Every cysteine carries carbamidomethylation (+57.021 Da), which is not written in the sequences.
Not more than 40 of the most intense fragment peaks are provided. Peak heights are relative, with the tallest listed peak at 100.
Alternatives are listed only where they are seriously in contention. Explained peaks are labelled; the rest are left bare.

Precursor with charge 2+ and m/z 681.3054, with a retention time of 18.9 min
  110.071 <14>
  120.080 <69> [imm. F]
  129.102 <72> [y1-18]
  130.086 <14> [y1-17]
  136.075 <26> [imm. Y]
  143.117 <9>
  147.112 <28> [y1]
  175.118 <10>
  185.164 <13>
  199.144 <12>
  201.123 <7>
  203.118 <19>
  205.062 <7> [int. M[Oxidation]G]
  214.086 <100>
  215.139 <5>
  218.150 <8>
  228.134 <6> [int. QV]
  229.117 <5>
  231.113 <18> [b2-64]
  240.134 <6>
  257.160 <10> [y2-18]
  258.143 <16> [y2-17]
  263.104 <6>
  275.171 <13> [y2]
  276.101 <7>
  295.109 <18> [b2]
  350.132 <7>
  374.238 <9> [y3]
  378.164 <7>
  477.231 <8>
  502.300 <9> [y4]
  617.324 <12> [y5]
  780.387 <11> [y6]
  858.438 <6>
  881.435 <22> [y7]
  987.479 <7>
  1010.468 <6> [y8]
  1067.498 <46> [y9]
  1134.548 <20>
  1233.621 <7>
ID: FM[Oxidation]GETYDQVQK
Assignment confidence: high, 99%
Chemical formula: C59H88N14O21S
Theoretical neutral mass: 1360.5969 Da
Error: -0.5 ppm
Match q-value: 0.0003
Observed mass: 1360.596 Da
Order not fixed by the main ion series: F1-M2

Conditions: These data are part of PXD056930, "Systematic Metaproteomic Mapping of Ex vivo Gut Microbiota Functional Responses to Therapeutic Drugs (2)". Proteins were cut into peptides with trypsin. Run on Orbitrap Exploris 480, fragmented with HCD.